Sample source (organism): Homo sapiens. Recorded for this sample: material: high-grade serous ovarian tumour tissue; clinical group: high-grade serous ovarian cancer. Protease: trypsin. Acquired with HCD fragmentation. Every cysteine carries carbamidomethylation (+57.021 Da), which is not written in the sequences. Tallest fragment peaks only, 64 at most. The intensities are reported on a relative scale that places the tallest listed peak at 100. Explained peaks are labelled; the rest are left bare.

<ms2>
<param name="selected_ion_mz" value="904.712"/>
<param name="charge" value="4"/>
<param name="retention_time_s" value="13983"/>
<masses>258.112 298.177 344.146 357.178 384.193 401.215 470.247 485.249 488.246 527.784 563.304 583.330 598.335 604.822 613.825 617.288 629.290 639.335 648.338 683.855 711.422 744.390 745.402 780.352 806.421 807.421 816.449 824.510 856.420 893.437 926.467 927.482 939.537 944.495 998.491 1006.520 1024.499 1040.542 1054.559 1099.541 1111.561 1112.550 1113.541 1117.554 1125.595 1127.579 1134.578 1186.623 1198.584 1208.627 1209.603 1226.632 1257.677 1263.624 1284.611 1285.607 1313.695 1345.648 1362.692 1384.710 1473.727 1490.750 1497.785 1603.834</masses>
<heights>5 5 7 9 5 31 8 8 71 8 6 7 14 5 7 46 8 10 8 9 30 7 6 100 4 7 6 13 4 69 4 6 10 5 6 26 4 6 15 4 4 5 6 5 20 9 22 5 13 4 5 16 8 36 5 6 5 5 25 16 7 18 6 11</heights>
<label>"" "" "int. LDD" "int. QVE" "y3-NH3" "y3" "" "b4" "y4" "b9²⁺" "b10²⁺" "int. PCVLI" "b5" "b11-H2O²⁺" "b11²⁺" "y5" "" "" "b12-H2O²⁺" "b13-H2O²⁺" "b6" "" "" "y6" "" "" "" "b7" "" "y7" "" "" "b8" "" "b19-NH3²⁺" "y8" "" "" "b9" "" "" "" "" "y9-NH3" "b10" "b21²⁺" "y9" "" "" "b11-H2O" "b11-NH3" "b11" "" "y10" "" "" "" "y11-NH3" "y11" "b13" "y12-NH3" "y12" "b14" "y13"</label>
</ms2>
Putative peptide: KPCVLILDDATSALDANSQLQVEQLLYESPER
Match confidence: 99%
Formula: C156H255N41O55S | Explained intensity: 82% | Cleavages seen: 21 of 31 | Protein's organism: Homo sapiens